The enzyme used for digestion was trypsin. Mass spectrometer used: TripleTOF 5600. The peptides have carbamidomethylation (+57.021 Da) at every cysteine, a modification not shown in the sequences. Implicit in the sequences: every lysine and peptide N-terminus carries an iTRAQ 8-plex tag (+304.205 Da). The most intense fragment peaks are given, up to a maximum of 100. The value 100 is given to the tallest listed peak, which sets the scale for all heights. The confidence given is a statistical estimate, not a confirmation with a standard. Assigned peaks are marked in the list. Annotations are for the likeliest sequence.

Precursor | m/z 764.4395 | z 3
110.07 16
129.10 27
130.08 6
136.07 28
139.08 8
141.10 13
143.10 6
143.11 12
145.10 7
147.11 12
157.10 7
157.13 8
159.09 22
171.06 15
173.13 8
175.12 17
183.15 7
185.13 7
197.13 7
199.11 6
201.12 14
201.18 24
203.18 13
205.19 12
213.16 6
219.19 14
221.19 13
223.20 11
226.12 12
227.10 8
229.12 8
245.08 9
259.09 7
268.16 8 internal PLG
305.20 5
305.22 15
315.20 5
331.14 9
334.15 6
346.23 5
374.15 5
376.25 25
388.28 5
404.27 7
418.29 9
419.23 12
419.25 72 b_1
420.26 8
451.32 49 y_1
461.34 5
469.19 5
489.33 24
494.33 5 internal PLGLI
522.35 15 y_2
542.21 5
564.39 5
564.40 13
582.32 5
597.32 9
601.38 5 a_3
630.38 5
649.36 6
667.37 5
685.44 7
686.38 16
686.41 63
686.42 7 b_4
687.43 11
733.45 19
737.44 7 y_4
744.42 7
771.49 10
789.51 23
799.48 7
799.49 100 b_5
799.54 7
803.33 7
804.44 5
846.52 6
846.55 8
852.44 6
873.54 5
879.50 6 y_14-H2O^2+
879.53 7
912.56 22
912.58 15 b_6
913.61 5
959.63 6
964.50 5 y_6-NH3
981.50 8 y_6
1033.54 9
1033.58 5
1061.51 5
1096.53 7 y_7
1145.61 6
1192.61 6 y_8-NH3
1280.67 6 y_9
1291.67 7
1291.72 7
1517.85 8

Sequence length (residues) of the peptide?
The peptide is 16 residues long.

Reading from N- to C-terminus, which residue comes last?
That is lysine (K).

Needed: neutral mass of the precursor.
The m/z less the proton mass (1.00728), all multiplied by 3, is 2290.297 Da.

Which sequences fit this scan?
- NPLGLIVALDEDNTAK	0.99

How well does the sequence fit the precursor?
Computed m/z 764.4404, giving -1.2 ppm error.

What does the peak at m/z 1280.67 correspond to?
Ion: y_9. m/z: 1280.67. Corresponds to the last 9 residues (ALDEDNTAK), charge 1+.

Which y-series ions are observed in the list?
y1, y2, y4, y6, y7 and y9.

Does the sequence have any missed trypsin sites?
Zero.